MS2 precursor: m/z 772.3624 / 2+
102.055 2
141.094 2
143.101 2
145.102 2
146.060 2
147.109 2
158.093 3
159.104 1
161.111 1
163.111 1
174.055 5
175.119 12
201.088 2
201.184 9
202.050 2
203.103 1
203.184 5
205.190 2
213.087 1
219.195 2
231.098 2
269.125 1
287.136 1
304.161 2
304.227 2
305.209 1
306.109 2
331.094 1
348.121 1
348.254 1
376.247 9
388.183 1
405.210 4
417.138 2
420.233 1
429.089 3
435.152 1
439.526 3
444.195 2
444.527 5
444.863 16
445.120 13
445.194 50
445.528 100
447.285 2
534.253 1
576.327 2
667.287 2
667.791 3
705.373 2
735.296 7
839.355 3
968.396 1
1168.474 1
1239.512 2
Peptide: [iTRAQ8plex]-AAEESW[Dioxidation]ETER [90%]
Modifications: an iTRAQ 8-plex tag on the N-terminus and dioxidation on W6
Elemental formula: C57[13C]7H98N17[15N]O26
Error: -0.2 ppm
Explained intensity: 18%
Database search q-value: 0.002
Precursor neutral mass: 1542.710 Da
Order not fixed by the main ion series: S5-W6
Annotated peaks:
102.055 2 Imm-E
141.094 2 none
143.101 2 none
145.102 2 none
146.060 2 none
147.109 2 none
158.093 3 y1-NH3
159.104 1 none
161.111 1 none
163.111 1 none
174.055 5 none
175.119 12 y1
201.088 2 none
201.184 9 none
202.050 2 none
203.103 1 none
203.184 5 none
205.190 2 none
213.087 1 none
219.195 2 none
231.098 2 none
269.125 1 none
287.136 1 y2-NH3
304.161 2 y2
304.227 2 none
305.209 1 tag ion
306.109 2 none
331.094 1 none
348.121 1 none
348.254 1 a1
376.247 9 b1
388.183 1 y3-NH3
405.210 4 y3
417.138 2 none
420.233 1 none
429.089 3 none
435.152 1 none
439.526 3 none
444.195 2 none
444.527 5 none
444.863 16 none
445.120 13 none
445.194 50 none
445.528 100 none
447.285 2 b2
534.253 1 y4
576.327 2 b3
667.287 2 none
667.791 3 none
705.373 2 b4
735.296 7 y5-NH3
839.355 3 y6
968.396 1 y7
1168.474 1 y9
1239.512 2 none

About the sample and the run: Sample species: Rattus rattus. Sample details: material: INS-1E insulinoma cells; strain: INS-1E. Digestion: trypsin. Fragmentation by HCD; spectra measured on LTQ Orbitrap Velos.